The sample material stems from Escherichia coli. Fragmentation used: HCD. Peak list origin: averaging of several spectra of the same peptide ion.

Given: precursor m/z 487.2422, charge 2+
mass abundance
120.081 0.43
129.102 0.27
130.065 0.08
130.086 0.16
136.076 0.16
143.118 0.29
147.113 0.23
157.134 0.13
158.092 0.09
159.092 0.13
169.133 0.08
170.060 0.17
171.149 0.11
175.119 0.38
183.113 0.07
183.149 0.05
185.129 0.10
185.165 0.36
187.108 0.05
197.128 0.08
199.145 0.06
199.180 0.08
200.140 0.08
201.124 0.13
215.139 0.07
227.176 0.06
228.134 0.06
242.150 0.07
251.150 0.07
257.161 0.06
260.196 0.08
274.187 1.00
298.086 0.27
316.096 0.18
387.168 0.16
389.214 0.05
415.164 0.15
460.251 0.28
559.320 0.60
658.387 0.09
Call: C[+39.9949]TAVVADVR
Match probability: 99%
PTMs: cyclised carbamidomethylation on C1
Matched intensity: 50%
Protein: Oxidoreductase UcpA (ucpA, P37440)
Species: Escherichia coli
Peak identities: 158.092 -> y(1)-NH3, 171.149 -> int(VV-CO), 175.119 -> y(1), 199.145 -> int(VV), 257.161 -> y(2)-NH3, 274.187 -> y(2), 298.086 -> b(3)-H2O, 316.096 -> b(3), 387.168 -> a(4), 389.214 -> y(3), 415.164 -> b(4), 460.251 -> y(4), 559.320 -> y(5), 658.387 -> y(6)